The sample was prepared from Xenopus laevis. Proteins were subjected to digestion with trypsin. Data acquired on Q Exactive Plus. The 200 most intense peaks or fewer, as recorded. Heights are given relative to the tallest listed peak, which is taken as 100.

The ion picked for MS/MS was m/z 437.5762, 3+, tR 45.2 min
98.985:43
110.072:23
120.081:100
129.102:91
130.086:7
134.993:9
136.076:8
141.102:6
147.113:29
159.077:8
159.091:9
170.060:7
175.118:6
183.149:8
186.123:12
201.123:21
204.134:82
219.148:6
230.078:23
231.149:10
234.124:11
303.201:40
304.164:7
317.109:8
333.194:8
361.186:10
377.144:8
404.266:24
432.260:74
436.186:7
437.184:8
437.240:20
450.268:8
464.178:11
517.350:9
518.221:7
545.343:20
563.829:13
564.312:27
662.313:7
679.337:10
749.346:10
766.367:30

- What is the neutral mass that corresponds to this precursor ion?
  M = (m/z − 1.00728) × 3 = 1309.707 Da.

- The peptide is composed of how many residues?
  A total of 12 residues.

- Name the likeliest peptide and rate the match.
  KFGVLSDNFVGK (0.99)

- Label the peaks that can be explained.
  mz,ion
147.113,y1
204.134,y2
303.201,y3
450.268,y4
564.312,y5
679.337,y6
766.367,y7
333.194,b3
432.260,b4
545.343,b5
129.102,y1-H2O
130.086,y1-NH3
186.123,y2-H2O
662.313,y6-NH3
749.346,y7-NH3
404.266,a4
517.350,a5
201.123,internal LS
230.078,internal DN
304.164,internal FGV
317.109,internal SDN
361.186,internal NFV
377.144,internal DNF
464.178,internal SDNF
120.081,Imm-F

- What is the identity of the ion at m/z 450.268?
  The peak at m/z 450.268 belongs to y4, i.e. the last 4 residues (FVGK), charge 1+.

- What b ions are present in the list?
  b3, b4 and b5.